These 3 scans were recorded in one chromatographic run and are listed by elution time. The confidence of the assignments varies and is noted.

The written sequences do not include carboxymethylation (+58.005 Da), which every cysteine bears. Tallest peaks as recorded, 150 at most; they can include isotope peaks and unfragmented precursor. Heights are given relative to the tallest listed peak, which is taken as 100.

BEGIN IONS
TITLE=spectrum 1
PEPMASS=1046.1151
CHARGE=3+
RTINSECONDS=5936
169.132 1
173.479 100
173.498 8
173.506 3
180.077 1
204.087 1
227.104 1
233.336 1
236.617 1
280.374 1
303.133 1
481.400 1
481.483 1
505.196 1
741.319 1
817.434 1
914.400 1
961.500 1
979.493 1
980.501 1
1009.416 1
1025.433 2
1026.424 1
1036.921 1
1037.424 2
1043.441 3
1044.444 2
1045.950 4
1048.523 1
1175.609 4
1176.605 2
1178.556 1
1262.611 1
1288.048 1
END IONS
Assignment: no peptide assigned
Neutral mass: 3135.323 Da

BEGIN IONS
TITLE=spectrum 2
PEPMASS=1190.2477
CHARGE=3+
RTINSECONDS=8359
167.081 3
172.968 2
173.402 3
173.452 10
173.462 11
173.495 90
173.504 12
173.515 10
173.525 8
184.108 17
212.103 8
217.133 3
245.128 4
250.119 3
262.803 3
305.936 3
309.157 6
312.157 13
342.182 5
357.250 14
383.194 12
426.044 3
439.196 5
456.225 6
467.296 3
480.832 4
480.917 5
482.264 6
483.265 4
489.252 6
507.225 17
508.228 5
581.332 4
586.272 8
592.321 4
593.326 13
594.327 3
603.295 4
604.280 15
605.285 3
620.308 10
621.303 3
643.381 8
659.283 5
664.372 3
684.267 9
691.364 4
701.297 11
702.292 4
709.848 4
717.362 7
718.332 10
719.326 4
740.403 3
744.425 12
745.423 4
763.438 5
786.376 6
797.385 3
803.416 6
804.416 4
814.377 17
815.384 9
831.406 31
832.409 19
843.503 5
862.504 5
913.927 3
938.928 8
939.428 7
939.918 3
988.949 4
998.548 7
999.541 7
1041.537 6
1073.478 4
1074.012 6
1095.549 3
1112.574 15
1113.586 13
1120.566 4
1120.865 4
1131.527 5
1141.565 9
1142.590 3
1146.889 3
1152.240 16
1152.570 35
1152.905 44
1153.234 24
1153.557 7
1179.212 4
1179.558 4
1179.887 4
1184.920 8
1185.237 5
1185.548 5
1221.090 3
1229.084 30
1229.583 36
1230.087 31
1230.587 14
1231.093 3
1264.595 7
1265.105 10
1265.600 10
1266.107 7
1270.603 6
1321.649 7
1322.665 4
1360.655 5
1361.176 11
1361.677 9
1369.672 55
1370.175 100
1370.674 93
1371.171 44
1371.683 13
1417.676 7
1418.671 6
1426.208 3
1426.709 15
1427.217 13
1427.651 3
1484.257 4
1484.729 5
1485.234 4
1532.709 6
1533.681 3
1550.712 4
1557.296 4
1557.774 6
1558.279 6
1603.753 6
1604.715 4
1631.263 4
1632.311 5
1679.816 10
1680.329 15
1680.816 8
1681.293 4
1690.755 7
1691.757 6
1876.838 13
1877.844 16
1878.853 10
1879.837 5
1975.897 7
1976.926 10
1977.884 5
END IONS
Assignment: NPPFFDIPLAPVDAVVGESADFECHVTGTQPIK
Chance of being right: 99%
Alternative assignments: none close
Elemental formula: C162H242N38O51S; Intensity explained: 67%; Backbone bonds with an ion: 21 of 32; Neutral mass: 3567.721 Da
Labelled peaks:
1370.18 → y26^2 iso1
1370.67 → y26^2 iso2
1369.67 → y26^2
1371.17 → y26^2 iso3
1152.91 → y32^3 iso2
1229.58 → y23^2 iso1
1152.57 → y32^3 iso1
1230.09 → y23^2 iso2
831.41 → b7
1229.08 → y23^2
1153.23 → y32^3 iso3
832.41 → b7 iso1
814.38 → b7-NH3
507.23 → internal PFFD
184.11 → a2
1152.24 → y32^3
1877.84 → y17 iso1
1112.57 → b10
604.28 → internal PPFFD
1230.59 → y23^2 iso3
357.25 → y3
1876.84 → y17
593.33 → internal PLAPVD
1113.59 → b10 iso1
312.16 → internal PVD
744.43 → y7
383.19 → internal APVD
701.30 → b6-NH3
1361.18 → y26-NH3^2
1265.60 → y24^2 iso2
1265.11 → y24^2 iso1
1878.85 → y17 iso2
718.33 → b6
620.31 → internal PFFDI
1361.68 → y26-NH3^2 iso1
1141.57 → y10
815.38 → b7-NH3 iso1
643.38 → y6
586.27 → b5-NH3
938.93 → y17^2
212.10 → b2
1417.68 → y12
1690.76 → y15
939.43 → y17^2 iso1
1264.60 → y24^2
717.36 → internal PPFFDI
1266.11 → y24^2 iso3
1975.90 → y18
1691.76 → y15 iso1
456.23 → b4
482.26 → y9-NH3^2
1603.75 → y14
1418.67 → y12 iso1
1532.71 → y13
1041.54 → b9
489.25 → internal PPFF
309.16 → b3
1270.60 → y11
508.23 → internal PFFD iso1
1360.66 → y26-H2O^2
342.18 → internal PPF
843.50 → y8
439.20 → b4-NH3
581.33 → internal PVDAVV
745.42 → y7 iso1
603.30 → b5
1095.55 → b10-NH3
605.29 → internal PPFFD iso1
1426.21 → y27^2
594.33 → internal PLAPVD iso1
467.30 → y4-H2O

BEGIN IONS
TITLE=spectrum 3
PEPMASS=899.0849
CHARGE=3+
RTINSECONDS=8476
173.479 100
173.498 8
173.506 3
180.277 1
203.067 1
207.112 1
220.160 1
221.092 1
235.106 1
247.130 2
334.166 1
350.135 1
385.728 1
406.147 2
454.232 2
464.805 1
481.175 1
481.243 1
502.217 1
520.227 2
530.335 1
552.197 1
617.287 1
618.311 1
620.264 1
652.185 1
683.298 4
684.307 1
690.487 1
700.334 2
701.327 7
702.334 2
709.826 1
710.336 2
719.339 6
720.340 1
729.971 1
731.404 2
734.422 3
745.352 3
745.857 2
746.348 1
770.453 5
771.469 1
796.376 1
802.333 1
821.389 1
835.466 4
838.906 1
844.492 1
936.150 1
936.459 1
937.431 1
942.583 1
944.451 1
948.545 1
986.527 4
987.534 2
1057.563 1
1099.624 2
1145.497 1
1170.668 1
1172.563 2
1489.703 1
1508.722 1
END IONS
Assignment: unassigned
Neutral mass: 2694.233 Da

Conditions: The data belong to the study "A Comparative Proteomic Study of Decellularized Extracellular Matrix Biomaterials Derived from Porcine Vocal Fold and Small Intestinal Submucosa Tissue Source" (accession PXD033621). The biological material was derived from Sus scrofa. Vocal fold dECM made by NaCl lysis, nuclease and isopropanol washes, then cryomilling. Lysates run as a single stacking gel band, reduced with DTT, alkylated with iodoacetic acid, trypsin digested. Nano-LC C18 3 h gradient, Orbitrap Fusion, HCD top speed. The sample: material: vocal fold; treatment: native (not decellularized). Cleavage enzyme: trypsin. Instrument of acquisition: Orbitrap Fusion.